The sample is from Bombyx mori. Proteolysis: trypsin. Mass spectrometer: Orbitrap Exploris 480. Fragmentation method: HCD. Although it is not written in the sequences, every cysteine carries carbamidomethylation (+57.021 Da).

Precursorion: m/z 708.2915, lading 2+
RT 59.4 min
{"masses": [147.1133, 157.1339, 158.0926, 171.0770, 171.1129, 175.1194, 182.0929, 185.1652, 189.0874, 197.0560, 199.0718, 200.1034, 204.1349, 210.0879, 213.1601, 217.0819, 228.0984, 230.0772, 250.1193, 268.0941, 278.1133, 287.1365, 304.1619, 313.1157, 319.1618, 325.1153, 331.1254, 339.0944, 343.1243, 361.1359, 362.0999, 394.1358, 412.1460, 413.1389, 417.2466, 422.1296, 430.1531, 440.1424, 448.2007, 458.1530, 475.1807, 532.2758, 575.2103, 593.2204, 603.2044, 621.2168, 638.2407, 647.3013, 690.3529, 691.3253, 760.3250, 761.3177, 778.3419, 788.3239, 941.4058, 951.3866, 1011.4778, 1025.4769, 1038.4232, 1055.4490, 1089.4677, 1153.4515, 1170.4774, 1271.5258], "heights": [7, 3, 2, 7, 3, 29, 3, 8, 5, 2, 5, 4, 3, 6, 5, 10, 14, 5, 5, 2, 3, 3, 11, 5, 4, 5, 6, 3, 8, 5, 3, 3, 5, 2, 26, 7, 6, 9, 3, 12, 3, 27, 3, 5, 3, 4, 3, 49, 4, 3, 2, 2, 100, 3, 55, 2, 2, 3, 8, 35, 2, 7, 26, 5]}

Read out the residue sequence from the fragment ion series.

The precursor at m/z 708.2915 with charge 2+ has a neutral mass of 1414.568 Da.

With water plus a proton (19.018) as the starting point, the y ladder from the C-terminus reads:
y1 175.1194: +156.1016 = R
y2 304.1619: +129.0425 = E
y3 417.2466: +113.0847 = L/I
y4 532.2758: +115.0292 = D
y5 647.3013: +115.0255 = D
y6 778.3419: +131.0406 = M
y7 941.4058: +163.0639 = Y
y8 1055.4490: +114.0432 = N
y9 1170.4774: +115.0284 = D
y10 1271.5258: +101.0484 = T
End of the y ladder to MH+: 144.05 = tentatively G + S, order unknown

b fragments, read from the N-terminus, starting with one proton (1.007):
b(n) 361.1359: +360.1286 = an open gap
b(n) 475.1807: +114.0448 = N
b(n) 638.2407: +163.0600 = Y

So far the sequence reads [144.05]TDNYMDDLER, with masses in place of the unread parts. I and L are not distinguished.

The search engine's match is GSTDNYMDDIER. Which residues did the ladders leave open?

144.05 Da is GS, whose residues add up to 144.053.
The whole peptide comes to 1414.567 Da, against 1414.568 measured.

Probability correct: 0.99
Peak labels:
y1	175.1194
y2	304.1619
y3	417.2466
y4	532.2758
y5	647.3013
y6	778.3419
y7	941.4058
y8	1055.4490
y9	1170.4774
y10	1271.5258
b4	361.1359
b5	475.1807
b6	638.2407
y1-NH3	158.0926
y2-NH3	287.1365
y6-H2O	760.3250
y6-NH3	761.3177
y8-NH3	1038.4232
y9-NH3	1153.4515
b3-H2O	228.0984
b4-H2O	343.1243
b5-NH3	458.1530
b6-NH3	621.2168
int(ST-H2O)	171.0770
int(ST)	189.0874
int(TD-H2O)	199.0718
int(TD)	217.0819
int(DN)	230.0772
int(NY-CO)	250.1193
int(NY)	278.1133
int(TDN-H2O)	313.1157
int(TDN)	331.1254
int(MDD)	362.0999